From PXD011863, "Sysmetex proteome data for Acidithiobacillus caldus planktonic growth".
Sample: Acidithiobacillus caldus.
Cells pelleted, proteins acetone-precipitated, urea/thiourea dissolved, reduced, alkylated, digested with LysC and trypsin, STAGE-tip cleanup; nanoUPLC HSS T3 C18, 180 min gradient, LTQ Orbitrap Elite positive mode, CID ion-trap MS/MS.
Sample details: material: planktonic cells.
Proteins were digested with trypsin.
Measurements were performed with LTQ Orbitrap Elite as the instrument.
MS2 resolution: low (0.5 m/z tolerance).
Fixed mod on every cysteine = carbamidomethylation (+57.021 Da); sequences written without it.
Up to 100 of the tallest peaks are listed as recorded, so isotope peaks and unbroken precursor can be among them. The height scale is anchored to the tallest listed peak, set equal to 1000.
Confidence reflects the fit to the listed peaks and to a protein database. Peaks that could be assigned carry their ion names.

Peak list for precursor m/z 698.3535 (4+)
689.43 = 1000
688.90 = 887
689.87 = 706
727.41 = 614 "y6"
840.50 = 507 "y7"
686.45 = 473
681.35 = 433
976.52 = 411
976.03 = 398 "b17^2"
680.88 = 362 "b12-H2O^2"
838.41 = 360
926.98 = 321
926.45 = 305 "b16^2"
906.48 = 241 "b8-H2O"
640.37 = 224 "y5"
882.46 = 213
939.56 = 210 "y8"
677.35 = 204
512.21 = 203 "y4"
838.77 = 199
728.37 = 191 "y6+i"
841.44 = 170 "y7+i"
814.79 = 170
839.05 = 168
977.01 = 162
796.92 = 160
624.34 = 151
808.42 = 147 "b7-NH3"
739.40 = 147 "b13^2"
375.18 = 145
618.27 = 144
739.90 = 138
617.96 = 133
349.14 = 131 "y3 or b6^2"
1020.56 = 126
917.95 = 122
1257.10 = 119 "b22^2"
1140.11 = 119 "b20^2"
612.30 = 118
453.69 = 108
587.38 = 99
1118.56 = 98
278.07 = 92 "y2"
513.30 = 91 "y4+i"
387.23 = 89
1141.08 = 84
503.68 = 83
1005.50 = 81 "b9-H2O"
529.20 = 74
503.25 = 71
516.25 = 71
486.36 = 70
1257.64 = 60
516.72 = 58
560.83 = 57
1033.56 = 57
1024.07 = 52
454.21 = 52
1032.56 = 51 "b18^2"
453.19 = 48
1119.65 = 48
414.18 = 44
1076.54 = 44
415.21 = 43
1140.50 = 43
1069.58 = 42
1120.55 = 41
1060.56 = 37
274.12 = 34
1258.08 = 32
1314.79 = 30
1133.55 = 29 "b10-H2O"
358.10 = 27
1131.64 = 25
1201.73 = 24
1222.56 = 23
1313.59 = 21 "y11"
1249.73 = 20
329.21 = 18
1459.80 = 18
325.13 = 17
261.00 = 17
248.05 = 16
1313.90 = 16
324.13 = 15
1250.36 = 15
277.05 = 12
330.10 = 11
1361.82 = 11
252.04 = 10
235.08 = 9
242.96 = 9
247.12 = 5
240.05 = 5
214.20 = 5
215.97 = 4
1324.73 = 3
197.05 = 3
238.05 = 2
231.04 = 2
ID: EPNAREQVVQNLVNMEVLSQYAMK
Chance of being right: 0.90
Lower-ranked matches: -
Modifications: none
Elemental formula: C119H196N34O39S2
Calculated monoisotopic mass: 2789.3840 Da
Error: +0.3 ppm
Source protein: peptidylprolyl isomerase (BAE30_05410, A0A1E7YXN6)
Measured neutral mass: 2789.385 Da
Residues whose order the peaks leave open: E1-V13, N14-E16, Y21-A22, M23-K24